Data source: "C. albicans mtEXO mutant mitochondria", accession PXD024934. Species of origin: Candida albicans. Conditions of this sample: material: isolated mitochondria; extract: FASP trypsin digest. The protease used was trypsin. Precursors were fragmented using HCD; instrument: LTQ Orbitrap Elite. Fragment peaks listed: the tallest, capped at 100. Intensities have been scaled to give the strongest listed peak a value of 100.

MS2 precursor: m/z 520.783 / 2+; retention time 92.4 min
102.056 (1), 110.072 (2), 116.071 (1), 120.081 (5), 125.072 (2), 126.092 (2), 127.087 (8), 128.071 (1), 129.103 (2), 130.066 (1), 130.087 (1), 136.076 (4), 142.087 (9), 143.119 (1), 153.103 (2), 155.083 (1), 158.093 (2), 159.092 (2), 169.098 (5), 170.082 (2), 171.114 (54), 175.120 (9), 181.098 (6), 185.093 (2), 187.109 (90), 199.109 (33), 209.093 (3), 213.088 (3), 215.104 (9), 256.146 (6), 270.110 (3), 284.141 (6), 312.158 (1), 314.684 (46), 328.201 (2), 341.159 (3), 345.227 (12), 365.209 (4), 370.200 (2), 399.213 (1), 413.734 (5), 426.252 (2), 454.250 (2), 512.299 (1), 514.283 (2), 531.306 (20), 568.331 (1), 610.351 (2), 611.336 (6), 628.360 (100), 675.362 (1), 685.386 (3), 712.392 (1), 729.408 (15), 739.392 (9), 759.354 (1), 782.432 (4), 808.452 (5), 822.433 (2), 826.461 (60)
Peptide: DVPTPWGIR
Conf.: confident
Mods: none
Formula: C48H73N13O13
Theoretical neutral mass: 1039.5451 Da
Explained intensity: 84%
Protein: Cytochrome c oxidase subunit 2 (COX2, Q9B8D8)
Position in protein: 5-13
Residues the ladder does not order: D1-V2, G7-I8
Fragment annotation:
628.36: y5
187.11: a2
826.46: y7
171.11: int. GI
314.68: y5^2
199.11: int. PT
531.31: y4
729.41: y6
345.23: y3
175.12: y1
215.10: b2
611.34: y5-17
181.10: int. PT-18
256.15: int. PW-28
284.14: int. PW
413.73: y7^2
808.45: y7-18
365.21: y6^2
454.25: int. PWGI
159.09: immonium W
514.28: y4-17
328.20: y3-17
158.09: y1-17
143.12: int. GI-28
312.16: b3